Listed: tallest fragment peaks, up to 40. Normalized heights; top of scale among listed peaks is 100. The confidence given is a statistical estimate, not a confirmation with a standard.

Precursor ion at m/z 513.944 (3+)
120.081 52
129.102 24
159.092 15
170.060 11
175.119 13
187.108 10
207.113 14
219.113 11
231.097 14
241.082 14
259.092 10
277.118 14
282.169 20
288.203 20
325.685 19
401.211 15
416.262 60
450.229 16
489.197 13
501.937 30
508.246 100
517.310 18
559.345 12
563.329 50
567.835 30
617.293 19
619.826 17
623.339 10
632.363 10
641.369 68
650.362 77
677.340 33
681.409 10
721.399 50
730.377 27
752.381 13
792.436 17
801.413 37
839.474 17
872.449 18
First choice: EEFTKLAASFQLR - confident
Modifications: none
Calculated monoisotopic mass: 1538.8093 Da
Explained intensity: 66%
Backbone bonds with an ion: 10 of 12
Order not shown by the fragments: K5-L6
Identified fragments:
120.081: immonium F
175.119: y1
231.097: a2
241.082: b2-H2O
259.092: b2
277.118: internal EF
282.169: y4²⁺
288.203: y2
325.685: y5²⁺
401.211: b7-H2O²⁺
416.262: y3
489.197: b4-H2O
517.310: y9²⁺
563.329: y4
567.835: y10²⁺
617.293: b5-H2O
641.369: y11²⁺
650.362: y5
721.399: y6
730.377: b6-H2O
792.436: y7
801.413: b7-H2O
872.449: b8-H2O

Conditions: Sample conditions: run type: standard. The technique used to fragment the peptides was HCD. Origin: chemical peptide synthesis.